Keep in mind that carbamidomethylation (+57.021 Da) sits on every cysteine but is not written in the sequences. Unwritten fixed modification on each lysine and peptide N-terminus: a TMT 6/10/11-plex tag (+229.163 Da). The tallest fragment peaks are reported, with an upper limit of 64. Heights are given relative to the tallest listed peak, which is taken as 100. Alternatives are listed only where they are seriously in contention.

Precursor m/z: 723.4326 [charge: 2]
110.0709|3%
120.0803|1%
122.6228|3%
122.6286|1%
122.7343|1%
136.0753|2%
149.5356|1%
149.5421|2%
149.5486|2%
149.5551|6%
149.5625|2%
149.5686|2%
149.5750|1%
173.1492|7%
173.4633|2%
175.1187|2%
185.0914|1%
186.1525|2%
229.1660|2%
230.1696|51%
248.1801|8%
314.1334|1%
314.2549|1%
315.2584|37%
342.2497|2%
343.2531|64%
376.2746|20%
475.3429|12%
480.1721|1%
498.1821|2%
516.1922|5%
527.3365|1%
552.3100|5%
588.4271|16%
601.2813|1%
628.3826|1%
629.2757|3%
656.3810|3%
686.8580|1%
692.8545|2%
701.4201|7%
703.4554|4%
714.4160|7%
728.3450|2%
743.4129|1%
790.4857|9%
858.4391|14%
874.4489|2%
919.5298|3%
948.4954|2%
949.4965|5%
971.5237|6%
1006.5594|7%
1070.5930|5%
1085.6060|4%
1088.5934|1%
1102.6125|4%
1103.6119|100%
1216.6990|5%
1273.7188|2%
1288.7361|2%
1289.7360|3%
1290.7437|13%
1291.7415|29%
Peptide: IPSESDIVK 99%
Modified residues: only the fixed ones
Chemical formula: C59[13C]8H114N12[15N]2O20
Monoisotopic mass: 1444.8543 Da
Precursor error: -2.5 ppm
Matched intensity: 72%
Bonds covered: 8 of 8
Species: Chaetomium thermophilum
Residues the ladder does not order: none
Identified fragments:
  1103.61 y8
  343.25 b1
  230.17 intact tag
  315.26 a1
  376.27 y1
  588.43 y3
  858.44 b6
  475.34 y2
  790.49 y5
  1006.56 y7
  971.52 b7
  552.31 y8^2+
  516.19 PSESD internal
  1070.59 b8
  703.46 y4
  1085.61 y8-H2O
  656.38 b4
  919.53 y6
  629.28 PSESDI internal
  527.34 b3
  743.41 b5
  314.13 PSE internal
  628.38 a4
  185.09 PS internal

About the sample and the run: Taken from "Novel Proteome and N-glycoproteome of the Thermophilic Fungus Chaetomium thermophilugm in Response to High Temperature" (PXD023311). This one is from Thermochaetoides thermophila. The proteins were cleaved with trypsin. MS/MS on Q Exactive Plus, fragmentation by HCD.